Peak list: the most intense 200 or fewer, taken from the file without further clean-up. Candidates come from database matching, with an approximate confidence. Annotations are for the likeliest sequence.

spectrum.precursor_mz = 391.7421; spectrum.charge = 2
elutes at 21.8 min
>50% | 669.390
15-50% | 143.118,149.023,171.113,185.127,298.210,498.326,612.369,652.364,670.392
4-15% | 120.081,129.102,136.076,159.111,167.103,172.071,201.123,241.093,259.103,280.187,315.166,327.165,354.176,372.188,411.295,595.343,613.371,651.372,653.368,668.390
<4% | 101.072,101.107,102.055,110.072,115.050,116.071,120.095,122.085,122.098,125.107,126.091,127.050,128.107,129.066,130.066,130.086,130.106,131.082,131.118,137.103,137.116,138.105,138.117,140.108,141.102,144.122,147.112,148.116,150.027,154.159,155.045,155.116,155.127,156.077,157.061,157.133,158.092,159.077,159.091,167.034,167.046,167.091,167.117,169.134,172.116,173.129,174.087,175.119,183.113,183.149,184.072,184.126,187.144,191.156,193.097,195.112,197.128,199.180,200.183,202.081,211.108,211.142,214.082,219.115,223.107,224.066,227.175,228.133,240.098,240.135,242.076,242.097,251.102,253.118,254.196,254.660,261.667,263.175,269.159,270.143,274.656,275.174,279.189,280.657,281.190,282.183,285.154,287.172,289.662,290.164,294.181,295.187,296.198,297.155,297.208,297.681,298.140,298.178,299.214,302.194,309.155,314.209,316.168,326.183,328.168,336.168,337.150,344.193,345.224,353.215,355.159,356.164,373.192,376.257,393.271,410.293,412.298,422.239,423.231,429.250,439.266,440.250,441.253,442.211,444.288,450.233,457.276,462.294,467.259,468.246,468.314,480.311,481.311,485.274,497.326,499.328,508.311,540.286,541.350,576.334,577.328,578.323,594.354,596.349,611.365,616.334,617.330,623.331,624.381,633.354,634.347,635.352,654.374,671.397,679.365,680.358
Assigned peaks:
a2+ 143.118
a2+ M+1 144.122
y1-H2O+ 167.117
b2+ 171.113
int GN 172.071
b2+ M+1 172.116
int SL-CO 173.129
int NS-CO 174.087
int SL-H2O 183.113
int NS-H2O 184.072
y1+ 185.127
int LL-CO 199.180
int LL-CO M+1 200.183
int SL 201.123
int NS 202.081
int LL 227.175
int GNS-H2O 241.093
int GNS-H2O M+1 242.097
int GNS 259.103
b3+ 285.154
int SLL-H2O 296.198
int NSL-H2O 297.155
y5-H2O++ 297.681
y5-NH3++ 298.178
y2+ 298.210
y2+ M+1 299.214
int SLL 314.209
int NSL 315.166
int NSL M+1 316.168
a4+ 344.193
b4-H2O+ 354.176
b4-NH3+ 355.159
b4-NH3+ M+1 356.164
b4+ 372.188
b4+ M+1 373.192
y3+ 411.295
y3+ M+1 412.298
a5+ 457.276
b5-H2O+ 467.259
b5-NH3+ 468.246
y4-H2O+ 480.311
y4-H2O+ M+1 481.311
b5+ 485.274
y4+ 498.326
y4+ M+1 499.328
y5-H2O+ 594.354
y5-NH3+ 595.343
y5-NH3+ M+1 596.349
y5+ 612.369
y5+ M+1 613.371
y6-NH3+ 652.364
y6-NH3+ M+1 653.368
y6-NH3+ M+2 654.374
y6+ 669.390
y6+ M+1 670.392
y6+ M+2 671.397
Peptide: LGNSLLR[+10.0083] - 0.99
Formula: C27[13C]6H61N7[15N]4O10 | Calculated monoisotopic mass: 781.4686 Da | Precursor mass error: +1.4 ppm | Matched intensity: 67% | Bonds covered: 6 of 6 | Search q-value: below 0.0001 | Protein match: Nuclear mitotic apparatus protein 1 (NUMA1, Q14980) | Species: Homo sapiens

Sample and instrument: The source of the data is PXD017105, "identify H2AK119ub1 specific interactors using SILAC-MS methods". Source species: Homo sapiens. The study seeks nuclear proteins that bind specifically to nucleosomes carrying H2A lysine 119 monoubiquitination. Immobilised unmodified H2A or H2AK119ub1 mononucleosomes were incubated with SILAC light or heavy 293T nuclear extracts, and the pull-downs were combined and analysed in forward and label-swapped reverse experiments, each in duplicate. SILAC-labelled 293T nuclear extract; pull-down with biotinylated H2A or H2AK119ub1 mononucleosomes on streptavidin beads; light and heavy eluates combined, in-gel digested; nano-LC-MS/MS on Easy nLC 1000 with Q Exactive. Conditions of this sample: strain: HEK293T; material: nuclear extract pull-down; extract: mononucleosome pull-down, in-gel digest; bait: H2AK119ub1 mononucleosome and unmodified H2A mononucleosome mixed. The proteins underwent trypsin digestion. Note that the data were acquired on Q Exactive with HCD fragmentation.